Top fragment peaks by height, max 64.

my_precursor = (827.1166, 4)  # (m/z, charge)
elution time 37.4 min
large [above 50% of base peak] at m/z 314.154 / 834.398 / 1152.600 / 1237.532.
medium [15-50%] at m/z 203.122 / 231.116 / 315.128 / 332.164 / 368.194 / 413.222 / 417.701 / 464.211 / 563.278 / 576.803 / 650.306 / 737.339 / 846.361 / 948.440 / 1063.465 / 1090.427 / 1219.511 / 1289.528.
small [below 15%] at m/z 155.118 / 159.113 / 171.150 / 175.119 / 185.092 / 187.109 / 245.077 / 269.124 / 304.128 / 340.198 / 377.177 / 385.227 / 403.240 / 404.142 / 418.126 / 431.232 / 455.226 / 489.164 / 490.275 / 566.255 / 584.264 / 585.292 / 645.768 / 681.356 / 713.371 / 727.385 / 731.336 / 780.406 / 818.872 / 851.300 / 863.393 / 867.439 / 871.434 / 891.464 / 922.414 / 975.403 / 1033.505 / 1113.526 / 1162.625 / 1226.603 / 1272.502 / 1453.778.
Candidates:
1. VMTVPGNVSEFDEDQAYSVSSDNPSSVSSDR (prob. 90%)
Chemical formula: C136H209N37O57S | Monoisotopic mass: 3304.4314 Da | Precursor mass error: +1.8 ppm | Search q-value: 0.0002 | From protein: Probable alpha,alpha-trehalose-phosphate synthase [UDP-forming] 7 (TPS7, Q9LMI0)
Explained peaks:
- 159.113: int(VS-CO)
- 175.119: y1
- 185.092: int(PS)
- 187.109: int(VS)
- 203.122: a2
- 231.116: b2
- 245.077: int(DE)
- 269.124: int(PGN)
- 314.154: b3-H2O
- 315.128: int(DQA)
- 332.164: b3
- 368.194: int(VPGN)
- 377.177: y3
- 403.240: a4
- 404.142: int(SSDN)
- 413.222: b4-H2O
- 417.701: y8 2+
- 431.232: b4
- 455.226: int(PGNVS)
- 464.211: y4
- 563.278: y5
- 584.264: int(PGNVSE)
- 650.306: y6
- 737.339: y7
- 780.406: b8-H2O
- 834.398: y8
- 867.439: b9-H2O
- 948.440: y9
- 1063.465: y10
- 1219.511: y12-H2O
- 1237.532: y12

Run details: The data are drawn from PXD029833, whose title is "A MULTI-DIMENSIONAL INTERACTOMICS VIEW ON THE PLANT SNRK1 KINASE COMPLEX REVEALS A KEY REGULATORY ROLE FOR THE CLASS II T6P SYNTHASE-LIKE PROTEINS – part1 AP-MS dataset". Origin (species): Arabidopsis thaliana. The study maps the protein interaction landscape of the plant SnRK1 kinase complex in Arabidopsis. This part holds affinity purification–mass spectrometry runs of GSrhino-tagged SnRK1 subunits and interactors, expressed in cell cultures or seedlings, with some experiments using DSP cross-linking or digitonin. Protease: trypsin.